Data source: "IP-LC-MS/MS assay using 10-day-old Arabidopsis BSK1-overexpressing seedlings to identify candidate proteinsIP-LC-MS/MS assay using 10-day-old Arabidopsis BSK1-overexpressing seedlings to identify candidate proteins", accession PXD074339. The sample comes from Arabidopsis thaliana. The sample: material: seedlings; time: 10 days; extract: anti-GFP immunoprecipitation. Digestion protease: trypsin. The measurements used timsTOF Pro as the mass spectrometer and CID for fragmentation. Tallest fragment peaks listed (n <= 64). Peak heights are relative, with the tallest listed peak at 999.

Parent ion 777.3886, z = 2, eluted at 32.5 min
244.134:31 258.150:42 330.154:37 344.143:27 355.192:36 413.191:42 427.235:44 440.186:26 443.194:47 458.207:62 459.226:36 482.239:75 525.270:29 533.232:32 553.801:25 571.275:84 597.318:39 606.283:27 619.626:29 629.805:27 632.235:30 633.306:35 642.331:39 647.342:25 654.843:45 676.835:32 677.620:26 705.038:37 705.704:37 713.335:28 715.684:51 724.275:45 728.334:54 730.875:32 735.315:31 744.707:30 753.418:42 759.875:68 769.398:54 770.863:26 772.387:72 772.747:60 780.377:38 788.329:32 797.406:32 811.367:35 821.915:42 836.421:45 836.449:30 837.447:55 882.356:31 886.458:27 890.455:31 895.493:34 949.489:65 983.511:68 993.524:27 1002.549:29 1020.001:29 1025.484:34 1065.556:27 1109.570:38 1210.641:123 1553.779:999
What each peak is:
prec: 1553.779
y10: 1210.641
b5: 571.275
y4: 482.239
y8: 983.511
y7: 836.421
b3: 344.143
b4-H2O: 440.186
Peptide candidates: {"EDVNIFPEKGSYR": "90%"}
PTMs: none | Precursor mass error: +6.7 ppm | Explained intensity: 41% | Backbone bonds with an ion: 4 of 12 | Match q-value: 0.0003 | Precursor neutral mass: 1552.763 Da